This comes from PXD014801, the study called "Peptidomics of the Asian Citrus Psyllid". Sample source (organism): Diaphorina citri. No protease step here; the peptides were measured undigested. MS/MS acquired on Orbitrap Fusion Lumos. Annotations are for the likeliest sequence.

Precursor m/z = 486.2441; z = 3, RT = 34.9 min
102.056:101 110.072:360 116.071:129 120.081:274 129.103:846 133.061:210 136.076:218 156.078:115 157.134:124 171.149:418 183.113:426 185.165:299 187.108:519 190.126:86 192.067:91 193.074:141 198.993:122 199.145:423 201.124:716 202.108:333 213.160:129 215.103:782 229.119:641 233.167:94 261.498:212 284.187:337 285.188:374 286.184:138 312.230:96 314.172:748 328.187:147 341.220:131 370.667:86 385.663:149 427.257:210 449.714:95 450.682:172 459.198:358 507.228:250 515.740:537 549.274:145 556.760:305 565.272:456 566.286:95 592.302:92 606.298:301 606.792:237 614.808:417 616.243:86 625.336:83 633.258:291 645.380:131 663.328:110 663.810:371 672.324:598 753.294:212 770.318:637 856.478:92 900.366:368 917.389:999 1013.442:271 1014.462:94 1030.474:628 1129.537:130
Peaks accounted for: y1 +N 133.06, y5 633.26, y6 +H 770.32, y6++ 385.66, y7 +F 917.39, y7++ 459.20, y8 +I 1030.47, y8++ 515.74, y9 +V 1129.54, y9++ 565.27, y10++ +V 614.81, y11++ +D 672.32, b2 +LD 229.12, b3 +V 328.19, b4 +V 427.26, y6-NH3 753.29, y7-NH3 900.37, y7-NH3++ 450.68, y8-NH3 1013.44, y8-NH3++ 507.23, y9-NH3++ 556.76, y10-NH3++ 606.30, y11-NH3++ 663.81, a2 201.12, internal VV-CO 171.15, internal VI-CO 185.17, internal DV-CO 187.11, internal VV 199.15, internal VI 213.16, internal DV 215.10, internal VVI 312.23, internal DVV 314.17, immonium H 110.07, immonium F 120.08
Proposed sequence: LDVVIFHRDDNN
Confidence: near certain, 99%
Also possible: none found
Formula: C63H97N19O21 | Monoisotopic mass: 1455.7106 Da | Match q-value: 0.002 | Species: Diaphorina citri | Observed mass: 1455.710 Da